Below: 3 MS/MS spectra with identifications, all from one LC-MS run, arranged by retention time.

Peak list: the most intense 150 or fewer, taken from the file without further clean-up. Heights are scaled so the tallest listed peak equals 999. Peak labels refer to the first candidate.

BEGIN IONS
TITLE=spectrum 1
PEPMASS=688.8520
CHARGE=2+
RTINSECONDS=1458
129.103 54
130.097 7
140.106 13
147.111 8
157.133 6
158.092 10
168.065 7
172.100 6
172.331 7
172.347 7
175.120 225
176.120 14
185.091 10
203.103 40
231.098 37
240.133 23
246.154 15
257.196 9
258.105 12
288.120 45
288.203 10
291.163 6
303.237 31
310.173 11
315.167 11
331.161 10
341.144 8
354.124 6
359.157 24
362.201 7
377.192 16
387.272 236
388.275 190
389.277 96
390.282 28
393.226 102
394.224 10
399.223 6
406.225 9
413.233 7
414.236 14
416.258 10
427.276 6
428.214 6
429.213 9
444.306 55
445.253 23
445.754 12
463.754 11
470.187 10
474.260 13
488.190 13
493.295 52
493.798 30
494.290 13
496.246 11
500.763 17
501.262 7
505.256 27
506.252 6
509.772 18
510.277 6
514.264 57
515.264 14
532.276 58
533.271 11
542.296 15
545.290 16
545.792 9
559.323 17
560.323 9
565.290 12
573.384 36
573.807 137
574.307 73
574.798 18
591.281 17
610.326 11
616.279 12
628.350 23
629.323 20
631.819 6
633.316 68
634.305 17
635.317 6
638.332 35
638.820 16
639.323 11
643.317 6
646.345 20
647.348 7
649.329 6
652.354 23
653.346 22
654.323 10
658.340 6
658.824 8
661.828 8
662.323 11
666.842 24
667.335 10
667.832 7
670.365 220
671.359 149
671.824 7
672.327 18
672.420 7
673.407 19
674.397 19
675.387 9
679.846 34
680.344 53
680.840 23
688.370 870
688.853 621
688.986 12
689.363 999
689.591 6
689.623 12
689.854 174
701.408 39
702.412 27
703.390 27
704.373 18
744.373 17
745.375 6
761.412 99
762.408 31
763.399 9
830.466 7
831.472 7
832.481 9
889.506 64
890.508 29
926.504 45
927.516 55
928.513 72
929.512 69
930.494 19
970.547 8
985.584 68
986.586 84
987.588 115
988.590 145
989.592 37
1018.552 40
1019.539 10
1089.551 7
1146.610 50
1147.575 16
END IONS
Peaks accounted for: 175.120 = y1; 246.154 = y2; 377.192 = y3; 505.256 = y4; 633.316 = y5; 761.412 = y6; 889.506 = y7; 445.253 = y7^2; 1018.552 = y8; 509.772 = y8^2; 545.290 = y9^2; 1146.610 = y10; 573.807 = y10^2; 638.332 = y11^2; 231.098 = b2; 288.120 = b3; 359.157 = b4; 500.763 = b9^2; 158.092 = y1-17; 616.279 = y5-17; 744.373 = y6-17; 565.290 = y10-17^2; 629.323 = y11-18^2; 341.144 = b4-18; 470.187 = b5-18; 428.214 = b8-17^2; 203.103 = a2; 331.161 = a4; 679.846 = precursor-18^2; 680.344 = precursor-17^2; 688.853 = precursor^2; 445.754 = y7^2 iso1; 501.262 = b9^2 iso1; 510.277 = y8^2 iso1; 545.792 = y9^2 iso1; 574.307 = y10^2 iso1; 680.840 = precursor-17^2 iso1; 745.375 = y6-17 iso1; 762.408 = y6 iso1; 890.508 = y7 iso1
Candidates:
  TEGAEKKQQMAR: secure, 99%
Precursor error: +1.2 ppm
Intensity explained: 28%
Protein: 14-3-3 protein zeta/delta (YWHAZ, P63104)
Measured neutral mass: 1375.689 Da

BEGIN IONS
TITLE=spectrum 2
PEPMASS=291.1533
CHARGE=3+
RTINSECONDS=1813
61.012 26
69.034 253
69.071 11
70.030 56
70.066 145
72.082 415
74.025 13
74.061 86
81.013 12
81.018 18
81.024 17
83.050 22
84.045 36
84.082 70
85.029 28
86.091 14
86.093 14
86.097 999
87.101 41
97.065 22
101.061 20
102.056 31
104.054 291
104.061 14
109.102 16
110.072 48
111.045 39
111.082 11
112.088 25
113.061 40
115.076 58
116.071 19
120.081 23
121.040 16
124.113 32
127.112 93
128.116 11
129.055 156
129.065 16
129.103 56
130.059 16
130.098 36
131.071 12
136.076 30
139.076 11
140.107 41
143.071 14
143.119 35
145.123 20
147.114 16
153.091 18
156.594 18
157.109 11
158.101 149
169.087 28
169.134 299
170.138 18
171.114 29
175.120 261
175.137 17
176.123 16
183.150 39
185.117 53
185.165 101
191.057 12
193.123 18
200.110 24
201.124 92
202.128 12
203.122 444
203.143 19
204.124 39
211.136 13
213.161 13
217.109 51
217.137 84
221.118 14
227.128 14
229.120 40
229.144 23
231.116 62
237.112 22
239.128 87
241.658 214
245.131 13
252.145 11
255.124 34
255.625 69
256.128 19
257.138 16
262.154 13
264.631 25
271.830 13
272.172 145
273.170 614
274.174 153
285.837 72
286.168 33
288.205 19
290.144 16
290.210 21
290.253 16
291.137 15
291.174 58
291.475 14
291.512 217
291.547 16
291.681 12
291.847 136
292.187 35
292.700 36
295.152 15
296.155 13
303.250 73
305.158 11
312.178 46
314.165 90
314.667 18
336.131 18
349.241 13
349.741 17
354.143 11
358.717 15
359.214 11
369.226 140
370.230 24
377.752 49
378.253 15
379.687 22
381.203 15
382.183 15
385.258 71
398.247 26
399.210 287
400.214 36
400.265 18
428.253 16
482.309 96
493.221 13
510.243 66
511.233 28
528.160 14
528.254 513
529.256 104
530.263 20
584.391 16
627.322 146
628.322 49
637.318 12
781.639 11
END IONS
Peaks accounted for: 175.120 = y1; 312.178 = y2; 156.594 = y2^2; 399.210 = y3; 200.110 = y3^2; 528.254 = y4; 264.631 = y4^2; 627.322 = y5; 314.165 = y5^2; 379.687 = y6^2; 245.131 = b2; 157.109 = y1-18; 295.152 = y2-17; 381.203 = y3-18; 382.183 = y3-17; 510.243 = y4-18; 511.233 = y4-17; 255.625 = y4-18^2; 305.158 = y5-18^2; 217.137 = a2; 201.124 = VE-28 internal; 203.122 = MV-28 internal; 229.120 = VE internal; 231.116 = MV internal; 336.131 = ESH-18 internal; 354.143 = ESH internal; 72.082 = immonium V; 84.045 = immonium E-18; 86.097 = immonium L/I; 102.056 = immonium E; 104.054 = immonium M; 110.072 = immonium H; 112.088 = immonium R-17; 87.101 = immonium L/I iso1; 176.123 = y1 iso1; 202.128 = VE-28 internal iso1; 204.124 = MV-28 internal iso1; 256.128 = y4-18^2 iso1; 314.667 = y5^2 iso1; 400.214 = y3 iso1; 529.256 = y4 iso1; 530.263 = y4 iso2; 628.322 = y5 iso1
Candidates:
  LMVESHR: secure, 99%
Precursor error: -0.1 ppm
Intensity explained: 47%
Protein: Galactokinase (GALK1, P51570)
Measured neutral mass: 870.438 Da

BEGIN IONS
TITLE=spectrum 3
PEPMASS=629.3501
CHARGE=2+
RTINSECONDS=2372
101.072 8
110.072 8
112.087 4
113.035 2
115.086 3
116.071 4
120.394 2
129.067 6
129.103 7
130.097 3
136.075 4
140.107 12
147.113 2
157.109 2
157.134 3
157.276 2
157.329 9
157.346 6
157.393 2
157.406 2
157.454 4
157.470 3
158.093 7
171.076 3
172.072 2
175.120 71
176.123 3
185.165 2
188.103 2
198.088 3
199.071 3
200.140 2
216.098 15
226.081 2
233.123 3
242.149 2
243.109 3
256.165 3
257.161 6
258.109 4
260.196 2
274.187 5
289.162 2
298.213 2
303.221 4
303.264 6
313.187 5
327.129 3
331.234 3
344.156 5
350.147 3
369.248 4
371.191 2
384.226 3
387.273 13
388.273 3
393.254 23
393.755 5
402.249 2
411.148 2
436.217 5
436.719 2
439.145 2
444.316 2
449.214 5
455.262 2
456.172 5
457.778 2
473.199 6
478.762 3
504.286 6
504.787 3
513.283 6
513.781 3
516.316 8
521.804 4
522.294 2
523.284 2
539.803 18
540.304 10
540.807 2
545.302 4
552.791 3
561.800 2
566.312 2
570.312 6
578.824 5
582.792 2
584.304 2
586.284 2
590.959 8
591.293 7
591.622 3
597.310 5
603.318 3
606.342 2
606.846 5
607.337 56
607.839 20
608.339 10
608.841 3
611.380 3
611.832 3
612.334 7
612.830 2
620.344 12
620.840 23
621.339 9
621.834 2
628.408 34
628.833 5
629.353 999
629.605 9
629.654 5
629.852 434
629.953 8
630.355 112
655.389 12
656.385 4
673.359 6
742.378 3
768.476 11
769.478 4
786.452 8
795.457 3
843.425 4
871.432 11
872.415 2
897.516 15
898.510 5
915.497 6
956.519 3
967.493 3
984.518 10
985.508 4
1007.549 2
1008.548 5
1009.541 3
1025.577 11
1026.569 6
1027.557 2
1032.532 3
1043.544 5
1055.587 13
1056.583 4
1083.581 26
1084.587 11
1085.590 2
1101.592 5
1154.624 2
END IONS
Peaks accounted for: 175.120 = y1; 274.187 = y2; 387.273 = y3; 516.316 = y4; 393.254 = y6^2; 457.778 = y7^2; 521.804 = y8^2; 578.824 = y9^2; 216.098 = b2; 344.156 = b3; 473.199 = b4; 586.284 = b5; 742.378 = b6; 871.432 = b7; 436.217 = b7^2; 984.518 = b8; 1083.581 = b9; 157.109 = y1-18; 158.093 = y1-17; 257.161 = y2-17; 655.389 = y5-17; 768.476 = y6-17; 897.516 = y7-17; 1025.577 = y8-17; 513.283 = y8-17^2; 570.312 = y9-17^2; 198.088 = b2-18; 199.071 = b2-17; 327.129 = b3-17; 456.172 = b4-17; 967.493 = b8-17; 188.103 = a2; 956.519 = a8; 1055.587 = a9; 620.344 = precursor-18^2; 620.840 = precursor-17^2; 629.353 = precursor^2; 243.109 = NQ internal; 258.109 = QE internal; 371.191 = QEI internal; 101.072 = immonium Q; 112.087 = immonium R-17; 176.123 = y1 iso1; 388.273 = y3 iso1; 393.755 = y6^2 iso1; 436.719 = b7^2 iso1; 513.781 = y8-17^2 iso1; 621.339 = precursor-17^2 iso1; 629.852 = precursor^2 iso1; 630.355 = precursor^2 iso2; 769.478 = y6-17 iso1; 1056.583 = a9 iso1; 1084.587 = b9 iso1; 1085.590 = b9 iso2
Candidates:
  TNQEIREIVR: secure, 99%
Precursor error: +1.5 ppm
Intensity explained: 80%
Protein: Annexin A7 (ANXA7, P20073)
Measured neutral mass: 1256.686 Da

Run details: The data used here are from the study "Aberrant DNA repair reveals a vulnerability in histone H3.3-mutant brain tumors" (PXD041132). Material from Homo sapiens was analysed. The study asks how pediatric glioma histone H3.3 mutations (K27M, G34R, G34V) affect histone modifications alongside aberrant DNA repair. U2OS cells expressing SNAP-tagged wild-type or mutant H3.3 were extracted, and histone bands were profiled for post-translational modifications by label-free LC-MS/MS, with solvent blanks included. Recorded for this sample: strain: U2OS; material: cells (histone gel bands from total extract). Digested with trypsin. MS instrument: Q Exactive HF | fragmentation: HCD.